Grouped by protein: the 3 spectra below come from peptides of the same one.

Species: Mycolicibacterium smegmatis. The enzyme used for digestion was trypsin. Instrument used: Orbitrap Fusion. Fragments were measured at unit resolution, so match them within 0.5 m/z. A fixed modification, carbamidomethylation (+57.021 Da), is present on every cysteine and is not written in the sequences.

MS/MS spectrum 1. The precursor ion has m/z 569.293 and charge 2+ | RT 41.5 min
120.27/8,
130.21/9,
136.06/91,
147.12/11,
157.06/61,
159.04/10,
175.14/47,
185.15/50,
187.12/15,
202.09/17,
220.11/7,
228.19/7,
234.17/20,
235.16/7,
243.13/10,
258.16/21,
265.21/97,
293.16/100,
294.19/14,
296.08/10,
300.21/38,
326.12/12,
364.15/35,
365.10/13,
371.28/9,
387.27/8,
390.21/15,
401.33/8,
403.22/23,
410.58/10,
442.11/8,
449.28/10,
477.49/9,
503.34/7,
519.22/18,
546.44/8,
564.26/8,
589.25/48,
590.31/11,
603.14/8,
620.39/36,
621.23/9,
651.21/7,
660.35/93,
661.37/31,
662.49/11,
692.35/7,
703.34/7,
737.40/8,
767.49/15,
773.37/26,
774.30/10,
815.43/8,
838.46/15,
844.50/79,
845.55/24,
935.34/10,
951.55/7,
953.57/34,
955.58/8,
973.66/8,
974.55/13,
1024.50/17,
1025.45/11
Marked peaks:
147.12: y1 +K
234.17: y2 +S
390.21: y4 +GV
519.22: y5 +E
620.39: y6 +T
767.49: y7 +F
838.46: y8 +A
953.57: y9 +D
477.49: y9^2+
1024.50: y10 +A
185.15: b2 +LA
300.21: b3 +D
371.28: b4 +A
157.06: a2
621.23: y6 isotope
1025.45: y10 isotope
First choice: LADAFTEGVSK 0.99

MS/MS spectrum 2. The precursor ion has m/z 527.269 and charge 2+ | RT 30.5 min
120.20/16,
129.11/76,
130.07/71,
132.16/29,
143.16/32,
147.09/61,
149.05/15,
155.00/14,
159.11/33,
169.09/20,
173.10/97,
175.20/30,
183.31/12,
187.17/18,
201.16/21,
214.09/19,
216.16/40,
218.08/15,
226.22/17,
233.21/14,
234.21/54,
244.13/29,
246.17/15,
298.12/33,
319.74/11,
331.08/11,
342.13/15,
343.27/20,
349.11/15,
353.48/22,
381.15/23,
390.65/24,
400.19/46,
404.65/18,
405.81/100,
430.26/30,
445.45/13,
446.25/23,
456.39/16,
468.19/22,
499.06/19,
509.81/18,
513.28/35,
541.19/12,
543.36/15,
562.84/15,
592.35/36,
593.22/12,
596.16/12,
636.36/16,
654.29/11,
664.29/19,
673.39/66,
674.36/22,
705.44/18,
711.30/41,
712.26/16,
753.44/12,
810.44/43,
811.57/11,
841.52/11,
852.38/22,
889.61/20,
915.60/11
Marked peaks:
147.09: y1 +K
246.17: y2 +V
343.27: y3 +P
400.19: y4 +G
513.28: y5 +L
673.39: y6 +C
810.44: y7 +H
405.81: y7^2+
244.13: b2 +GW
381.15: b3 +H
541.19: b4 +C
654.29: b5 +L
711.30: b6 +G
129.11: y1-H2O
636.36: b5-H2O
216.16: a2
159.11: immonium W
674.36: y6 isotope
712.26: b6 isotope
811.57: y7 isotope
First choice: GWHCLGPVK 0.99

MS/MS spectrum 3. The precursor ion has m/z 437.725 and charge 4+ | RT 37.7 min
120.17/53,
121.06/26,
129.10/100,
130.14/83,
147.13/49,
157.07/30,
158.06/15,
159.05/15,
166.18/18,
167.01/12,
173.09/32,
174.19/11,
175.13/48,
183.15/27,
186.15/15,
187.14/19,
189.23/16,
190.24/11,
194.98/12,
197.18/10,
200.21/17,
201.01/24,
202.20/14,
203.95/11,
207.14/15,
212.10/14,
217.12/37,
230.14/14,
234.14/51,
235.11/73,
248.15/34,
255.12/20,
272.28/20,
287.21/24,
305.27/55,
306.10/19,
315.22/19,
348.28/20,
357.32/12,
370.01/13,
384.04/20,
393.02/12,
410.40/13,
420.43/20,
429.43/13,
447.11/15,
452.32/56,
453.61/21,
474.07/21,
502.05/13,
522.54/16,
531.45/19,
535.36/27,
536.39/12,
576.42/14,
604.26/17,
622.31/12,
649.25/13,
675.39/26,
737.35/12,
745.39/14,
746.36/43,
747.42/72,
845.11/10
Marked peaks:
147.13: y1 +K
248.15: y2 +T
305.27: y3 +G
452.32: y4 +F
502.05: y9^2+
746.36: b7
535.36: b10^2+ +HSV
129.10: y1-H2O
230.14: y2-H2O
287.21: y3-H2O
234.14: a2
649.25: b6 or b12^2+
120.17: immonium F
First choice: NFSDGKPHSVNIFGTK 0.99

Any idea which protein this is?
3-ketosteroid-9-alpha-monooxygenase, oxygenase component (kshA, A0R4R3).

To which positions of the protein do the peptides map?
GWHCLGPVK (23-31), NFSDGKPHSVNIFGTK (32-47), LADAFTEGVSK (287-297).

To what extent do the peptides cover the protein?
Coverage by residue: 36 of 383 (9%).